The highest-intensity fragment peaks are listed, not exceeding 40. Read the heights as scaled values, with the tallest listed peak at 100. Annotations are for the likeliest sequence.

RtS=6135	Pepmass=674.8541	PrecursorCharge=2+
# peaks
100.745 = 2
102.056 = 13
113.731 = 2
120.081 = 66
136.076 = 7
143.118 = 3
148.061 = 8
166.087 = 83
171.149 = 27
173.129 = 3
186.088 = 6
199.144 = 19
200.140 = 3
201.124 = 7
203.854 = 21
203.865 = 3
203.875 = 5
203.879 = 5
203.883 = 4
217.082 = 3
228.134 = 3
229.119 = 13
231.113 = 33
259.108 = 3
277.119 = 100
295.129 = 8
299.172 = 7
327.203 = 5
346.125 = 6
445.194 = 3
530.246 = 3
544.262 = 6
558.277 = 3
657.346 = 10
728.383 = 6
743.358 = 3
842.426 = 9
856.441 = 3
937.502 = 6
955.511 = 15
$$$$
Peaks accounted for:
166.087	y1
295.129	y2
199.144	b2
544.262	b5
657.346	b6
728.383	b7
842.426	b8
955.511	b9
277.119	y2-H2O
937.502	b9-H2O
171.149	a2
173.129	int VT-CO
186.088	int AN
200.140	int NL-CO
201.124	int VT
217.082	int TD
228.134	int NL
229.119	int VE
299.172	int LAN
327.203	int NLV
346.125	int TDE
445.194	int VTDE
102.056	imm. E
120.081	imm. F
Candidate: VVTDELANLVEF
Est. probability: 99%
Could also be: n/a
Mods: none | Formula: C61H97N13O21 | Calculated mass: 1347.6922 Da | Matched intensity: 80% | Bonds covered: 8 of 11 | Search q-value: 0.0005 | Precursor neutral mass: 1347.694 Da | Residues the ladder does not order: T3-E5

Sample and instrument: The protease used was trypsin. MS used: Q Exactive.